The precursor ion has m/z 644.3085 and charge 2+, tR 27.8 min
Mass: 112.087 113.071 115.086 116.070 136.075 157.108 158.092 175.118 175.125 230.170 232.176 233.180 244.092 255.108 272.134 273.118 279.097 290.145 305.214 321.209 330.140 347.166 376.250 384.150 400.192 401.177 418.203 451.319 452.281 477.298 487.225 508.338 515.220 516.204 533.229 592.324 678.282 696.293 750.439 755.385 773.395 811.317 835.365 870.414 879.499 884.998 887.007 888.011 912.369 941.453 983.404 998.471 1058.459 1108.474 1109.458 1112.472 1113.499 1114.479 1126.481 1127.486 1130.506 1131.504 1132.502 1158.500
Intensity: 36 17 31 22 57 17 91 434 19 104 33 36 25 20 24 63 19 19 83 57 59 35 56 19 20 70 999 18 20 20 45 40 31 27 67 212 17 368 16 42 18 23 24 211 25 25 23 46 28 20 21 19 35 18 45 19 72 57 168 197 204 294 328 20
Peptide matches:
1) (tmtpro)-ATN(deam)YN(deam)AGDR, high, 99%
Molecular formula: C47[13C]7H83N13[15N]2O21
Monoisotopic mass: 1286.6063 Da
Error: -3.0 ppm
Matched intensity: 61%
Backbone bonds with an ion: 8 of 8
Neutral mass: 1286.602 Da
Identified fragments:
y1 175.118
y2 290.145
y3 347.166
y4 418.203
y5 533.229
y6 696.293
y7 811.317
y8 912.369
b1 376.250
b2 477.298
b3 592.324
b4 755.385
b5 870.414
b6 941.453
b7 998.471
b8 1113.499
y1-H2O 157.108
y1-NH3 158.092
y2-H2O 272.134
y2-NH3 273.118
y3-NH3 330.140
y4-H2O 400.192
y4-NH3 401.177
y5-H2O 515.220
y5-NH3 516.204
y6-H2O 678.282
internal N(deam)AG 244.092
internal N(deam)Y 279.097
imm R-NH3 112.087
imm Y 136.075
tag ion 305.214

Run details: organism=Homo sapiens. Protein cleavage by trypsin. The measurements used Orbitrap Exploris 480 as the mass spectrometer and HCD for fragmentation.